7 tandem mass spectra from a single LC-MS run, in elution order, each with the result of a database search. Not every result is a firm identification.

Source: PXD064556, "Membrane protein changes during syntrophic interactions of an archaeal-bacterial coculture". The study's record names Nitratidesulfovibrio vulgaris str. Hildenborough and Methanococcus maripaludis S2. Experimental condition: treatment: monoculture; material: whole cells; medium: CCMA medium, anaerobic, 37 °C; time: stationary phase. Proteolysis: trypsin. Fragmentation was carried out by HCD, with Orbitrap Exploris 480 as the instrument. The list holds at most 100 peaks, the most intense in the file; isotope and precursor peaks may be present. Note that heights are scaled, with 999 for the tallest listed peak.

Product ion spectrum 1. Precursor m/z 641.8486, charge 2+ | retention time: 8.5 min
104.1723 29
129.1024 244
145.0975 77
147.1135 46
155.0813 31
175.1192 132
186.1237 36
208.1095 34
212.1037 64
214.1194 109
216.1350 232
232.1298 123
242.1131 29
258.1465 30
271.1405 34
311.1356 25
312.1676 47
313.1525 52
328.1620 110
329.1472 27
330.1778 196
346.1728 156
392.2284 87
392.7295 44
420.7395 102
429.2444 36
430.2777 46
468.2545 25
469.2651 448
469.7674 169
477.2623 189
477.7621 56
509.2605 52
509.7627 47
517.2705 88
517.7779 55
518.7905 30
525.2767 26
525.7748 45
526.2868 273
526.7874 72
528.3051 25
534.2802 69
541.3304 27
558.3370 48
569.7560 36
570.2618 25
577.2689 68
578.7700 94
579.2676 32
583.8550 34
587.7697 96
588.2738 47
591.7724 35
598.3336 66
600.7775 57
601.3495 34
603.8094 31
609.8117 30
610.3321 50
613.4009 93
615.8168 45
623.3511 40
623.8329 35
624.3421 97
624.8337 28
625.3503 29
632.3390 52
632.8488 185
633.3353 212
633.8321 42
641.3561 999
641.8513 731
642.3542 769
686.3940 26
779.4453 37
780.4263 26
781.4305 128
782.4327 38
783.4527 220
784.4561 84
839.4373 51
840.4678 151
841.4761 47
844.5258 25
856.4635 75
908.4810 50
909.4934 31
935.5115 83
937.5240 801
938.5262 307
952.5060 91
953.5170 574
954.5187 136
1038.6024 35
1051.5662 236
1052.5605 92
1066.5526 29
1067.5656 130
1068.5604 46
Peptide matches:
1. SKNP[Oxidation]GPGAQAAIR, 40%
2. something else, 60%
Peak identities:
- y1, 175.1192
- internal GPG, 212.1037
- b2, 216.1350
- internal AQA, 271.1405
- b3-H2O, 312.1676
- b3-NH3, 313.1525
- internal GAQA, 328.1620
- b3, 330.1778
- y8++, 392.2284
- y8++ isotope, 392.7295
- y9++, 420.7395
- y4, 430.2777
- y10++, 477.2623
- y10++ isotope, 477.7621
- y11-NH3++, 525.7748
- y11++, 534.2802
- y5, 558.3370
- y12++, 598.3336
- precursor-H2O++, 632.8488
- precursor-NH3++, 633.3353
- precursor-NH3++ isotope, 633.8321
- precursor++, 641.8513
- precursor++ isotope, 642.3542
- y7, 686.3940
- y8, 783.4527
- y8 isotope, 784.4561
- y9, 840.4678
- y9 isotope, 841.4761
- y10, 953.5170
- y10 isotope, 954.5187
- y11, 1067.5656
- y11 isotope, 1068.5604

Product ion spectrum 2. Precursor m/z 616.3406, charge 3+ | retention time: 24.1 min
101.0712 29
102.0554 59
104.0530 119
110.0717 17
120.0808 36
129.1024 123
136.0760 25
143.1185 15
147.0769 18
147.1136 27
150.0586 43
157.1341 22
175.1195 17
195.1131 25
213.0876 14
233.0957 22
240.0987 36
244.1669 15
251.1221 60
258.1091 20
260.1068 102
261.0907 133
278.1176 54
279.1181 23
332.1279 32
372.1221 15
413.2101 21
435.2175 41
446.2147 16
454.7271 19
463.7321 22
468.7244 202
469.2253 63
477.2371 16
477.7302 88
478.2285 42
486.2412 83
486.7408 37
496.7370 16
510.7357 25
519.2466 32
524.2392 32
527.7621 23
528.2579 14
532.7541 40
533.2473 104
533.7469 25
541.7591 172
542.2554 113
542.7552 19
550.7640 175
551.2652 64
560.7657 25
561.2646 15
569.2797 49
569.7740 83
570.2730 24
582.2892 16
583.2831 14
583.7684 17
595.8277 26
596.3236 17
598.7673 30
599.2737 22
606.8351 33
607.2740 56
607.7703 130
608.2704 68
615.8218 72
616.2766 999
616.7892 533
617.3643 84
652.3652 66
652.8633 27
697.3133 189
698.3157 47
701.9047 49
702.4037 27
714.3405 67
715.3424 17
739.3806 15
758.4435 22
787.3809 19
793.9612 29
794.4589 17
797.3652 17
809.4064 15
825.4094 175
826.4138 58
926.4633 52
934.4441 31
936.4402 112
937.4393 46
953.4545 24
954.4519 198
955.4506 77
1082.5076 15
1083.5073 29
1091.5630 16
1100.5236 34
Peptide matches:
1. MEALVLVGH[Oxidation]GSRLPHSK, 20%
2. MEALVLVGHGSRLPH[Oxidation]SK, 15%
3. something else, 65%
Peak identities for the first candidate:
- imm E, 102.0554
- imm M, 104.0530
- imm H, 110.0717
- y1-H2O, 129.1024
- y1, 147.1136
- a2, 233.0957
- b2, 261.0907
- b3, 332.1279
- y11++, 595.8277
- y11++ isotope, 596.3236
- y12++, 652.3652
- y12++ isotope, 652.8633
- y13++, 701.9047
- y13++ isotope, 702.4037
- y14++, 758.4435
- y15++, 793.9612
- y15++ isotope, 794.4589
- y10, 1091.5630

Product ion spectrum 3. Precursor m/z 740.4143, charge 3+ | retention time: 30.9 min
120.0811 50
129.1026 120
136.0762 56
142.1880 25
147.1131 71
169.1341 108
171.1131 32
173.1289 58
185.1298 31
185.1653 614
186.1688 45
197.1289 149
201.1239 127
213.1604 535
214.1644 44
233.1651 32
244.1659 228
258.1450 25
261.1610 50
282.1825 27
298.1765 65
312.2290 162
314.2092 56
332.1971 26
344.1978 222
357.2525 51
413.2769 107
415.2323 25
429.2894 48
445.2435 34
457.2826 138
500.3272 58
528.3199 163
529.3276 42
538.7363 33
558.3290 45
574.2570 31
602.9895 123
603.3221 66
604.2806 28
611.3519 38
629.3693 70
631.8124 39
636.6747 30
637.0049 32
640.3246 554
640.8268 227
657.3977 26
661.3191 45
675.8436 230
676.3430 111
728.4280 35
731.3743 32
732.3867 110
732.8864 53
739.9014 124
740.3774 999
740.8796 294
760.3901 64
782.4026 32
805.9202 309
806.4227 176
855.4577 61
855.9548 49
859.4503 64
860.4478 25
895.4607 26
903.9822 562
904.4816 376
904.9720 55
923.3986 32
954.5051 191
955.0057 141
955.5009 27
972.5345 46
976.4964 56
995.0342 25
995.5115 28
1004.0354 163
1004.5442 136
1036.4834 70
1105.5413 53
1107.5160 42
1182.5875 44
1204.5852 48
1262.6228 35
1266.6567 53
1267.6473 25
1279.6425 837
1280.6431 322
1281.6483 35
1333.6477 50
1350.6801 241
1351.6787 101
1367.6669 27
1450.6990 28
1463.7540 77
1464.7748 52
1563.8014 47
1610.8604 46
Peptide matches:
1. VIVTPVFLAPGNH[Oxidation]TERDIPK, 60%
2. VIVTPVFLAP[Oxidation]GNHTERDIPK, 10%
3. something else, 30%
Peak identities for the first candidate:
- imm F, 120.0811
- y1-H2O, 129.1026
- y1, 147.1131
- internal PV-CO, 169.1341
- internal VT-CO, 173.1289
- internal LA, 185.1298
- a2, 185.1653
- a2 isotope, 186.1688
- internal PV, 197.1289
- internal VT, 201.1239
- b2, 213.1604
- b2 isotope, 214.1644
- internal FL-CO, 233.1651
- y2, 244.1659
- internal FL, 261.1610
- internal LAP, 282.1825
- internal VTP, 298.1765
- b3, 312.2290
- internal IVT, 314.2092
- internal FLA, 332.1971
- internal PVF, 344.1978
- y3, 357.2525
- b4, 413.2769
- internal TPVF, 445.2435
- internal PVFL, 457.2826
- internal PVFLA, 528.3199
- internal PVFLA isotope, 529.3276
- y5-NH3, 611.3519
- y11-NH3++, 631.8124
- y17+++, 636.6747
- y17+++ isotope, 637.0049
- y11++, 640.3246
- y11++ isotope, 640.8268
- y12++, 675.8436
- y12++ isotope, 676.3430
- y13++, 732.3867
- y13++ isotope, 732.8864
- y14++, 805.9202
- y14++ isotope, 806.4227
- y15++, 855.4577
- y15++ isotope, 855.9548
- y16-NH3++, 895.4607
- y16++, 903.9822
- y16++ isotope, 904.4816
- y17++, 954.5051
- y17++ isotope, 955.0057
- y17++ 2nd isotope, 955.5009
- y18-H2O++, 995.0342
- y18++, 1004.0354
- y18++ isotope, 1004.5442
- y10, 1182.5875
- y11-NH3, 1262.6228
- y11, 1279.6425
- y11 isotope, 1280.6431
- y11 2nd isotope, 1281.6483
- y12-NH3, 1333.6477
- y12, 1350.6801
- y12 isotope, 1351.6787
- y13, 1463.7540

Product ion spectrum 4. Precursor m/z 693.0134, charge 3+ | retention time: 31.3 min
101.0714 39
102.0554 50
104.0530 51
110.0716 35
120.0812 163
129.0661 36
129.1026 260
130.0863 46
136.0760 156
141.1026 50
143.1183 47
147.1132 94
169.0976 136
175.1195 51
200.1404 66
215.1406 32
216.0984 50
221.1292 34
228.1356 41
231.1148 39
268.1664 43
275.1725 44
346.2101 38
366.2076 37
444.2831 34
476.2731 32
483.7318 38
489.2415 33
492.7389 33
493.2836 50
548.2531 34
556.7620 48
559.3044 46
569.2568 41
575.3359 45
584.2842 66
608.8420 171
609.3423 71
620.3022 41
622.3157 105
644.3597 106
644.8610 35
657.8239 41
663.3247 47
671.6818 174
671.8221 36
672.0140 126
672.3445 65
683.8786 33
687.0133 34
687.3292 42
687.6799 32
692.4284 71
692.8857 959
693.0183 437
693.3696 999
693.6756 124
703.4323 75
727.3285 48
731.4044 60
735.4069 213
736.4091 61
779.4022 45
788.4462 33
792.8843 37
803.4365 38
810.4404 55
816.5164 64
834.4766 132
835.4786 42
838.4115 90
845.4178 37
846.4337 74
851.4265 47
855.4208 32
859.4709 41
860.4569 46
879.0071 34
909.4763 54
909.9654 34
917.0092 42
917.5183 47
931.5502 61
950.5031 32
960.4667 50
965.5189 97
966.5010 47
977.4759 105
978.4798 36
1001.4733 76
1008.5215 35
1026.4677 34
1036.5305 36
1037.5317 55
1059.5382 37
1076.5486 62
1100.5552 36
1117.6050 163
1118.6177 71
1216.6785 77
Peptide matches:
1. M[Oxidation]FRFD[Methyl]KEQMVIEFAGAK, 45%
2. M[Oxidation]FR[Methyl]FDKEQMVIEFAGAK, 35%
3. something else, 20%
Peak identities for the first candidate:
- imm Q, 101.0714
- imm E, 102.0554
- imm M, 104.0530
- imm F, 120.0812
- y1-H2O, 129.1026
- y1-NH3, 130.0863
- y1, 147.1132
- y2-H2O, 200.1404
- b2-CH4SO, 231.1148
- y3, 275.1725
- y4, 346.2101
- b7-H2O++, 483.7318
- b7++, 492.7389
- y5, 493.2836
- b8-NH3++, 548.2531
- b8++, 556.7620
- y6, 622.3157
- b5-CH4SO, 663.3247
- precursor-CH4SO+++, 671.6818
- b10++, 671.8221
- precursor-CH4SO+++ isotope, 672.0140
- precursor-CH4SO+++ 2nd isotope, 672.3445
- precursor-H2O+++, 687.0133
- precursor+++, 693.0183
- b5, 727.3285
- y7, 735.4069
- y7 isotope, 736.4091
- b12++, 792.8843
- y8, 834.4766
- y8 isotope, 835.4786
- b6, 855.4208
- y9, 965.5189
- y10-NH3, 1076.5486

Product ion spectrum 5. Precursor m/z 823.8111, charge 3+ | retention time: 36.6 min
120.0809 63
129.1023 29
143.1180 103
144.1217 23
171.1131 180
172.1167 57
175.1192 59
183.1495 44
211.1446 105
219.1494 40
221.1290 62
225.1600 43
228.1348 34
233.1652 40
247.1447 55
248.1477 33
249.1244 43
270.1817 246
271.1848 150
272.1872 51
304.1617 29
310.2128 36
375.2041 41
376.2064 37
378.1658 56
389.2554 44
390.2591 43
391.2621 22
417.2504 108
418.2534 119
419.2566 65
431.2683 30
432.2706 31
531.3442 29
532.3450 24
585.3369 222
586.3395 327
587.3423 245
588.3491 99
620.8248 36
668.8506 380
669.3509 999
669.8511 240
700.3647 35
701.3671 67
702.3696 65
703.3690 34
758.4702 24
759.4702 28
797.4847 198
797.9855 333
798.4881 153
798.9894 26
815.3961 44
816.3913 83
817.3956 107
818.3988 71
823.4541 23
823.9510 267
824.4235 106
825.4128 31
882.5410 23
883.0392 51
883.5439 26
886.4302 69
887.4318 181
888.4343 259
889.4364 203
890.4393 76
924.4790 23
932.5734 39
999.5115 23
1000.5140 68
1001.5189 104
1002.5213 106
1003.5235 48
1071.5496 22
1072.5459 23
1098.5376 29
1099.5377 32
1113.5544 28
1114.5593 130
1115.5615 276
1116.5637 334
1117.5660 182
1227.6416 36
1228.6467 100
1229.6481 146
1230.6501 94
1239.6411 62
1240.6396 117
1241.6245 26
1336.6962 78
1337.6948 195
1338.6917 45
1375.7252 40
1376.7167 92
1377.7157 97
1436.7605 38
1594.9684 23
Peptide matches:
1. TFEVEVGIPPASALIKKEIGIEK selected as M+1, 35%
2. something else, 65%
Peak identities:
- imm F, 120.0809
- y1-H2O, 129.1023
- a2, 221.1290
- b2, 249.1244
- b3, 378.1658
- y15++, 797.4847
- y15++ isotope, 797.9855
- y15++ 2nd isotope, 798.4881
- y15++ 3rd isotope, 798.9894
- y17++, 882.5410
- y17++ isotope, 883.0392
- y17++ 2nd isotope, 883.5439
- b12, 1227.6416
- b12 isotope, 1228.6467
- b12 2nd isotope, 1229.6481
- b12 3rd isotope, 1230.6501

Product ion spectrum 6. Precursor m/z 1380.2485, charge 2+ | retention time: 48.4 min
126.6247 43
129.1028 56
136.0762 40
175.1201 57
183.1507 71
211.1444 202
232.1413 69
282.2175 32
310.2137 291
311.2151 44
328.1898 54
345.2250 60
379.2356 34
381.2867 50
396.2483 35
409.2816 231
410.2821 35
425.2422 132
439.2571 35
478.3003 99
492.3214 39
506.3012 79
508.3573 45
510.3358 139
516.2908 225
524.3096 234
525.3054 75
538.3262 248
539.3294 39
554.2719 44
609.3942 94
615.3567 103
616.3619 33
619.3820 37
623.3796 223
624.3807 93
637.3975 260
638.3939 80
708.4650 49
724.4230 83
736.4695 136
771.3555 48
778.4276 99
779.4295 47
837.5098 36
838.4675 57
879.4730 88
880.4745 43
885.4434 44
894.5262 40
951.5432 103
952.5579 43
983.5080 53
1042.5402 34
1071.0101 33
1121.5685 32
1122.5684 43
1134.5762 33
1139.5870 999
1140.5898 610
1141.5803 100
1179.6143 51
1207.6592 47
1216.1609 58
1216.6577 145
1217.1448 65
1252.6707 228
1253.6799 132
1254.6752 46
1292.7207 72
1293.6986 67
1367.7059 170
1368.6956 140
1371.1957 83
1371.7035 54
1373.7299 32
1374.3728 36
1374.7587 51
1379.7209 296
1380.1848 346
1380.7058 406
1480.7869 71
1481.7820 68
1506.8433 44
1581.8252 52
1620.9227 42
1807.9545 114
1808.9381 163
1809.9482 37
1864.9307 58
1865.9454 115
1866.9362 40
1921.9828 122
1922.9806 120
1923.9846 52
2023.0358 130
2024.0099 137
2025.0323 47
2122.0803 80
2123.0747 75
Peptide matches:
1. VDIPLVVTGGPETLDIPYTYVGNLGR selected as M+1, 99%
Share of listed intensity explained: 61% | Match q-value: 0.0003 | Residues whose order the peaks leave open: V1-I3, P11-E12, G22-N23
Peak identities:
- imm Y, 136.0762
- y1, 175.1201
- internal IP-CO, 183.1507
- internal IP, 211.1444
- y2, 232.1413
- internal PLV, 310.2137
- internal PLV isotope, 311.2151
- b3, 328.1898
- y3, 345.2250
- internal PLVV, 409.2816
- internal PLVV isotope, 410.2821
- b4, 425.2422
- internal DIPL, 439.2571
- y5, 516.2908
- b5, 538.3262
- b5 isotope, 539.3294
- y6, 615.3567
- y6 isotope, 616.3619
- b6-H2O, 619.3820
- b6, 637.3975
- a7, 708.4650
- b7, 736.4695
- y7, 778.4276
- y7 isotope, 779.4295
- b8, 837.5098
- y8, 879.4730
- y8 isotope, 880.4745
- b9, 894.5262
- b10, 951.5432
- y9, 1042.5402
- y10-H2O, 1121.5685
- y10-NH3, 1122.5684
- y10, 1139.5870
- y10 isotope, 1140.5898
- y23-NH3++, 1207.6592
- y23++, 1216.1609
- y23++ isotope, 1216.6577
- y11, 1252.6707
- y11 isotope, 1253.6799
- y11 2nd isotope, 1254.6752
- y12, 1367.7059
- y13, 1480.7869
- y13 isotope, 1481.7820
- y14, 1581.8252
- y16, 1807.9545
- y17, 1864.9307
- y17 isotope, 1865.9454
- y17 2nd isotope, 1866.9362
- y18, 1921.9828
- y18 isotope, 1922.9806
- y18 2nd isotope, 1923.9846
- y19, 2023.0358
- y20, 2122.0803
- y20 isotope, 2123.0747

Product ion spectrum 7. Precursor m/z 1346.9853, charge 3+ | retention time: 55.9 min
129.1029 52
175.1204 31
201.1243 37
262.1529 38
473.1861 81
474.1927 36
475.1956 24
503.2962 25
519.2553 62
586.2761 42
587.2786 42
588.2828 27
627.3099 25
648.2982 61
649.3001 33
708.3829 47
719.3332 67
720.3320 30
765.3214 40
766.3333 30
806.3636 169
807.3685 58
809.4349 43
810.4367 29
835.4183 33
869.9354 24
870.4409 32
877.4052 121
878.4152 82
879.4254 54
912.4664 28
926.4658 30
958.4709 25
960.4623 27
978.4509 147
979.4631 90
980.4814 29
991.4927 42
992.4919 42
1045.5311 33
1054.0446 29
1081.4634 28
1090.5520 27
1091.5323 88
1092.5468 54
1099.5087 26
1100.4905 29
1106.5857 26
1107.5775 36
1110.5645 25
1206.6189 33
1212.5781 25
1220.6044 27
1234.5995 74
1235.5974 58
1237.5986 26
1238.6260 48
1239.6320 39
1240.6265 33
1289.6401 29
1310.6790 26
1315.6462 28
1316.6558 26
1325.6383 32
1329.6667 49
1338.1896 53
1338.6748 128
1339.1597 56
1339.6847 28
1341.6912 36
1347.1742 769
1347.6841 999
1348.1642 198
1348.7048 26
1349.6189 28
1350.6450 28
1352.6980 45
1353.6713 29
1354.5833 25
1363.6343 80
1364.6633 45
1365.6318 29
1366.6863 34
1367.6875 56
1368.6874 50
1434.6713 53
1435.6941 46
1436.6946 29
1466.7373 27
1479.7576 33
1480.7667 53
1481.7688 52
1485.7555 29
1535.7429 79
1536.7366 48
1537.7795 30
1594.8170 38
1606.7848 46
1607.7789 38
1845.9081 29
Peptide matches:
1. AVNNVETALKDSQDIASISEEFAATAEE[Methyl]LTASAEEQSR, 90%
Share of listed intensity explained: 32% | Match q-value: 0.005 | Residues whose order the peaks leave open: A1-E6, T7-L9, K10-A16, S17-A23, E35-Q36
Peak identities:
- y1, 175.1204
- internal SI, 201.1243
- y2, 262.1529
- y4, 519.2553
- b6, 627.3099
- y5, 648.2982
- y5 isotope, 649.3001
- y6, 719.3332
- y6 isotope, 720.3320
- y7, 806.3636
- y7 isotope, 807.3685
- b16++, 835.4183
- b17-H2O++, 869.9354
- b17-NH3++, 870.4409
- y8, 877.4052
- y8 isotope, 878.4152
- y8 2nd isotope, 879.4254
- b9, 912.4664
- b18-H2O++, 926.4658
- y9, 978.4509
- y10, 1091.5323
- b21-NH3++, 1099.5087
- y23-NH3++, 1212.5781
- y11, 1234.5995
- y11 isotope, 1235.5974
- b26-H2O++, 1329.6667
- b26++, 1338.6748
- b13-H2O, 1352.6980
- b13-NH3, 1353.6713
- y12, 1363.6343
- y13, 1434.6713
- y14, 1535.7429
- y14 isotope, 1536.7366
- y15, 1606.7848
- y15 isotope, 1607.7789